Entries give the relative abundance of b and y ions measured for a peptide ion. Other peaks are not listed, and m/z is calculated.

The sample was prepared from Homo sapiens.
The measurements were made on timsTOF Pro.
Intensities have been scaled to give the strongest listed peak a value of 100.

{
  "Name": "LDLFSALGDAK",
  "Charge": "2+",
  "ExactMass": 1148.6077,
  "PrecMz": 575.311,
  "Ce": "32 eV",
  "ms2": {"503.282": [54, "y5"],"574.320": [90, "y6"],"661.352": [50, "y7"],"808.420": [100, "y8"],"921.504": [43, "y9"],"1003.509": [17, "b10"],"1036.531": [84, "y10"]}
}

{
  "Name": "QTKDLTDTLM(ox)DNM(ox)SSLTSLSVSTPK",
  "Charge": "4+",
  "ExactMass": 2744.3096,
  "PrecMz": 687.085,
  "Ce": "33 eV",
  "ms2": {"452.225": [54, "b8++"],"531.314": [78, "y5"],"582.284": [89, "b10++"],"586.320": [40, "b5"],"618.346": [38, "y6"],"687.367": [56, "b6"],"818.462": [100, "y8"]}
}

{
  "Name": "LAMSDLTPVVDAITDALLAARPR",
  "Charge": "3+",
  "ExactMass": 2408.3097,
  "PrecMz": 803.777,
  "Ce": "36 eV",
  "ms2": {"518.228": [52, "b5"],"570.347": [73, "y5"],"683.431": [61, "y6"],"839.486": [84, "y16++"],"867.552": [62, "y8"],"890.010": [44, "y17++"],"946.552": [98, "y18++"],"1004.065": [100, "y19++"],"1047.581": [77, "y20++"],"1113.102": [45, "y21++"],"1148.620": [83, "y22++"]}
}

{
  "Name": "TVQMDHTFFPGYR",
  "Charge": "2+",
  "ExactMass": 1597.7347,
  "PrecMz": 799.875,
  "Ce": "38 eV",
  "ms2": {"492.257": [100, "y4"],"639.325": [40, "y5"],"712.308": [65, "b6"],"786.393": [52, "y6"],"887.441": [57, "y7"],"960.424": [50, "b8"],"1024.500": [34, "y8"],"1139.527": [50, "y9"],"1270.567": [25, "y10"]}
}

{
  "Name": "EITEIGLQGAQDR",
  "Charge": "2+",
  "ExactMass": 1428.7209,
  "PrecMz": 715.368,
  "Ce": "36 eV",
  "ms2": {"418.204": [25, "y3"],"473.224": [23, "b4"],"546.263": [27, "y5"],"586.308": [33, "b5"],"643.330": [27, "b6"],"674.322": [22, "y6"],"756.414": [9, "b7"],"787.406": [20, "y7"],"844.427": [100, "y8"],"941.494": [22, "b9"],"957.511": [18, "y9"],"1086.554": [21, "y10"],"1187.601": [14, "y11"]}
}

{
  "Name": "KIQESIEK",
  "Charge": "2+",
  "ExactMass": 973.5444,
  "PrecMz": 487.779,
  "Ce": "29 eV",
  "ms2": {"276.155": [48, "y2"],"389.239": [68, "y3"],"476.271": [61, "y4"],"586.320": [33, "b5"],"733.373": [100, "y6"],"846.457": [82, "y7"]}
}

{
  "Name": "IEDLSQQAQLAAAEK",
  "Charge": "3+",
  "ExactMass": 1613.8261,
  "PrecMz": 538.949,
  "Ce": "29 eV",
  "ms2": {"276.155": [73, "y2"],"347.193": [55, "y3"],"358.161": [85, "b3"],"418.230": [100, "y4"],"471.245": [39, "b4"],"489.267": [65, "y5"],"602.351": [88, "y6"],"686.336": [13, "b6"],"730.409": [53, "y7"],"801.446": [14, "y8"],"929.505": [83, "y9"]}
}

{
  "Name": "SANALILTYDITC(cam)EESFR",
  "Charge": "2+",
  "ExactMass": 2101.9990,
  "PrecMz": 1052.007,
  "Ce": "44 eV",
  "ms2": {"538.262": [82, "y4"],"683.409": [100, "b7"],"827.335": [69, "y6"],"1041.467": [53, "y8"],"1156.494": [50, "y9"],"1319.557": [90, "y10"],"1533.689": [64, "y12"]}
}